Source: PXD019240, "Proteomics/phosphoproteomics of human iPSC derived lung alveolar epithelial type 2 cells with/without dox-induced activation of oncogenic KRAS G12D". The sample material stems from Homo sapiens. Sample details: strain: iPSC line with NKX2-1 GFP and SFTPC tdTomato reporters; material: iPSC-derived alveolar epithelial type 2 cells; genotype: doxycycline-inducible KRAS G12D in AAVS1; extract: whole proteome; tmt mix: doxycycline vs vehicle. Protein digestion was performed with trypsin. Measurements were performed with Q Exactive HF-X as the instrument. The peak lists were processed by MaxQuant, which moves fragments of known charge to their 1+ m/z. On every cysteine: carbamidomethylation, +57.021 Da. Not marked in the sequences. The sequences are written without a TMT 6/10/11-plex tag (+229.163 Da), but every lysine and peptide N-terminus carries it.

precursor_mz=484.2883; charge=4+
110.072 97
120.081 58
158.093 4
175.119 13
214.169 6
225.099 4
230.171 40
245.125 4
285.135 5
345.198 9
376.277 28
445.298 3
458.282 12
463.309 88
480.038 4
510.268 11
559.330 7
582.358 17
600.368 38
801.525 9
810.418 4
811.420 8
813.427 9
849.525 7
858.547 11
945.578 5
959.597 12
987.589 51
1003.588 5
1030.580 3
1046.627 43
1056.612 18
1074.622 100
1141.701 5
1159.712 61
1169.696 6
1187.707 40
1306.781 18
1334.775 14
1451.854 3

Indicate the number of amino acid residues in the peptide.
It contains 11 residues.

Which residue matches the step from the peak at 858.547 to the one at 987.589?
They sit 129.042 apart, and that matches glutamate (E) (residue mass 129.043).

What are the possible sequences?
  DVKGESLFHSK | confident

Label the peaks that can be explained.
mz,ion
376.28,y1
463.31,y2
600.37,y3
345.20,b1
801.53,b3
858.55,b4
987.59,b5
1074.62,b6
1187.71,b7
1334.78,b8
445.30,y2-H2O
582.36,y3-H2O
1056.61,b6-H2O
1169.70,b7-H2O
959.60,a5
1046.63,a6
1159.71,a7
1306.78,a8
480.04,precursor-NH3++++
225.10,int(HS)
285.14,int(FH)
110.07,imm. H
120.08,imm. F
230.17,cleaved tag

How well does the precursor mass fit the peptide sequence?
Error 0.0 ppm vs. calculated m/z 484.2883.

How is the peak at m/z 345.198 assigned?
The signal at m/z 345.198 is annotated b1: the first residue (D), charge 1+.

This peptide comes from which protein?
Epithelial cell adhesion molecule (EPCAM, P16422), residues 219 to 229.